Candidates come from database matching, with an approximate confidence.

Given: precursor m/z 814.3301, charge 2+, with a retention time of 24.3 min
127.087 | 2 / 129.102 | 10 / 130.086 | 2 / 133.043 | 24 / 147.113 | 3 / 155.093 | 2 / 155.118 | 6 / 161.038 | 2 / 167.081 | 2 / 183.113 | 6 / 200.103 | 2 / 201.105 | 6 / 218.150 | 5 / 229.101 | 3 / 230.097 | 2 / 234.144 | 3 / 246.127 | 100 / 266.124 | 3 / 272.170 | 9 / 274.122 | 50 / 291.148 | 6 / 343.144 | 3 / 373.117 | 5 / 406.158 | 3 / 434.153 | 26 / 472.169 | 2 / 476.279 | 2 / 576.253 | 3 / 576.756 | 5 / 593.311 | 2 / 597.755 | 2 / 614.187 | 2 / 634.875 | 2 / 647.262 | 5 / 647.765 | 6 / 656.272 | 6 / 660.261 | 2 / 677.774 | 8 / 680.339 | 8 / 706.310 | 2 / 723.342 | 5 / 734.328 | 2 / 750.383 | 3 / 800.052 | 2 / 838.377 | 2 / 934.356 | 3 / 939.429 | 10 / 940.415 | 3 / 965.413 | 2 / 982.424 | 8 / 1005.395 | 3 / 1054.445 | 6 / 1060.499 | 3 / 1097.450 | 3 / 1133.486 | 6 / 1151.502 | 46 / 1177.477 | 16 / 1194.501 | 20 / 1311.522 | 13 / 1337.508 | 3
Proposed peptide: C(+57.02)IC(+57.02)PDGSDSC(+57.02)SK(+43.01)AK
Reliability: probable, 85%
Next best: n/a
PTMs: carbamidomethylation on C1, carbamidomethylation on C3, carbamidomethylation on C10 and carbamylation on K12
Theoretical neutral mass: 1626.6436 Da
Matched intensity: 61%
Cleavages seen: 9 of 13
Precursor neutral mass: 1626.646 Da
Peak labels:
m/z 147.113: y1
m/z 218.150: y2
m/z 476.279: y4
m/z 723.342: y6
m/z 838.377: y7
m/z 982.424: y9
m/z 1097.450: y10
m/z 1194.501: y11
m/z 597.755: y11++
m/z 677.774: y12++
m/z 274.122: b2
m/z 434.153: b3
m/z 129.102: y1-H2O
m/z 130.086: y1-NH3
m/z 706.310: y6-NH3
m/z 965.413: y9-NH3
m/z 1177.477: y11-NH3
m/z 1337.508: y12-NH3
m/z 133.043: a1
m/z 246.127: a2
m/z 406.158: a3
m/z 373.117: internal-C(+57.02)PD
m/z 472.169: internal-PDGSD

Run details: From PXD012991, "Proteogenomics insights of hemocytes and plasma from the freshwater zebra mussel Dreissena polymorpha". Taxonomy: Dreissena polymorpha. Proteins were digested with trypsin. Tandem mass spectra were obtained on Q Exactive.